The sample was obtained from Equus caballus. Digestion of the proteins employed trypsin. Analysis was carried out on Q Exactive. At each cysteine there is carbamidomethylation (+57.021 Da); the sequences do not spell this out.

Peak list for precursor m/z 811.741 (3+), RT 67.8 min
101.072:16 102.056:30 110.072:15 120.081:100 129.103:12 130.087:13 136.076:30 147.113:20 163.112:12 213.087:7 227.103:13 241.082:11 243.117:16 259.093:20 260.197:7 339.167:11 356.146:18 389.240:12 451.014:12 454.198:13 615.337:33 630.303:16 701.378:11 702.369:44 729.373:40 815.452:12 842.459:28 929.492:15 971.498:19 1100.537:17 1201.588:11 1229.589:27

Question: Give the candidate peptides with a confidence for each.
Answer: DRQMVVLEEEFQNISPEELK
Certainty: 99%
Alternative assignments: -

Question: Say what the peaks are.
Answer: 147.113: y1 +K | 260.197: y2 +L | 389.240: y3 +E | 615.337: y5 +PE | 702.369: y6 +S | 815.452: y7 +I | 929.492: y8 +N | 630.303: b5 | 729.373: b6 +V | 842.459: b7 +L | 971.498: b8 +E | 1100.537: b9 +E | 1229.589: b10 +E | 129.103: y1-H2O | 130.087: y1-NH3 | 701.378: a6 | 1201.588: a10 | 227.103: PE internal | 241.082: EE-H2O internal | 259.093: EE internal | 356.146: PEE internal | 101.072: imm(Q) | 102.056: imm(E) | 120.081: imm(F)

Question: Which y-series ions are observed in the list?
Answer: y1, y2, y3, y5, y6, y7 and y8.